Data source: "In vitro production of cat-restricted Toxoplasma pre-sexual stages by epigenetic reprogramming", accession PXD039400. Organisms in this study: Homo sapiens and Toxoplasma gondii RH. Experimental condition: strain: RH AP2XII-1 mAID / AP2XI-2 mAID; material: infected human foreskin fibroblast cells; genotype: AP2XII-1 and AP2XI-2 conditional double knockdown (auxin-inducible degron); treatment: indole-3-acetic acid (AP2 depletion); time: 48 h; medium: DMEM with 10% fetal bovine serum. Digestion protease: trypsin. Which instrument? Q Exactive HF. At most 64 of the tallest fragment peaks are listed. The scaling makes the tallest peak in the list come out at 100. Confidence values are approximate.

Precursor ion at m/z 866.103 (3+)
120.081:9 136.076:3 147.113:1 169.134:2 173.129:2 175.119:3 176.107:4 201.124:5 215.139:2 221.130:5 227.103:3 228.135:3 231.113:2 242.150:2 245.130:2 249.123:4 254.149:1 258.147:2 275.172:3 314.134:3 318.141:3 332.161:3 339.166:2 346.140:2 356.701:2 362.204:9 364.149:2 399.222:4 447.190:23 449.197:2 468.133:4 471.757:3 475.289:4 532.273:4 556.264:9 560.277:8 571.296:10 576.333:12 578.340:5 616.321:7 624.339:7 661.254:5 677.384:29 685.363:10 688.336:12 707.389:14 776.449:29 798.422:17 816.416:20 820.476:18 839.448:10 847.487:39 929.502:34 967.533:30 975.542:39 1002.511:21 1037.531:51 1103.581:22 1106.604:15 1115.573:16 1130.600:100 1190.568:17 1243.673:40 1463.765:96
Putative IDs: {"FTDTPESLELGYLYFLEQFRK": "very high, 99%"}
Chemical formula: C123H178N26O36
Matched intensity: 45%
From protein: Exportin 7, putative (BN1205_053090, B9PYV2)
Protein's organism: Toxoplasma gondii
Order not fixed by the main ion series: F1-T2, T4-L10, Q18-R20
Fragment annotation:
- immonium F, 120.081
- immonium Y, 136.076
- y1, 147.113
- int(SL-CO), 173.129
- int(SL), 201.124
- a2, 221.130
- int(PE), 227.103
- b2-H2O, 231.113
- b2, 249.123
- int(DTP), 314.134
- b3-H2O, 346.140
- b3, 364.149
- b4-H2O, 447.190
- int(PESLE), 556.264
- y4, 578.340
- y5, 707.389
- y6, 820.476
- y7, 967.533
- y8, 1130.600
- b11, 1190.568
- y9, 1243.673
- y11, 1463.765